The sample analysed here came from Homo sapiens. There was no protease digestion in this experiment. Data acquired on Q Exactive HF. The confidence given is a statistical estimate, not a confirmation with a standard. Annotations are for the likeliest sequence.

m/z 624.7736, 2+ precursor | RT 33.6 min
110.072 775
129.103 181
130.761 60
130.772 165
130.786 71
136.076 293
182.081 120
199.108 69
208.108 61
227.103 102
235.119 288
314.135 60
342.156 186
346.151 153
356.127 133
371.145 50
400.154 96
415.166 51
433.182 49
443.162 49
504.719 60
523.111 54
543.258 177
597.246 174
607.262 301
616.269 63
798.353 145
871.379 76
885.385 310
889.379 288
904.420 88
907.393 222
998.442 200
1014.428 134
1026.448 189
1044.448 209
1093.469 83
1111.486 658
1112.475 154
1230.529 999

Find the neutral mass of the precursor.
Taking the proton mass 1.00728 off the m/z and then multiplying by 2 gives 1247.533 Da.

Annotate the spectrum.
y2 (342.156); y7 (798.353); y8 (885.385); y9 (1014.428); y10 (1111.486); b2 (235.119); b9 (907.393); b10 (1044.448); y10-H2O (1093.469); b3-H2O (346.151); b4-H2O (433.182); b9-H2O (889.379); b10-H2O (1026.448); int(PE-CO) (199.108); int(PE) (227.103); int(PES) (314.135); Imm-H (110.072)

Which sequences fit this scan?
HPESPNTGSHW
Certainty: 99%

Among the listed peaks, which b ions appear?
b2, b9 and b10.

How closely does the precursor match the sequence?
Calculated m/z: 624.7733; error: +0.6 ppm.

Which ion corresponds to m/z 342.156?
The ion observed at m/z 342.156 is y2. It represents the last 2 residues (HW), charge 1+.

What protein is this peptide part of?
Eomesodermin homolog (EOMES, O95936), residues 352 to 362.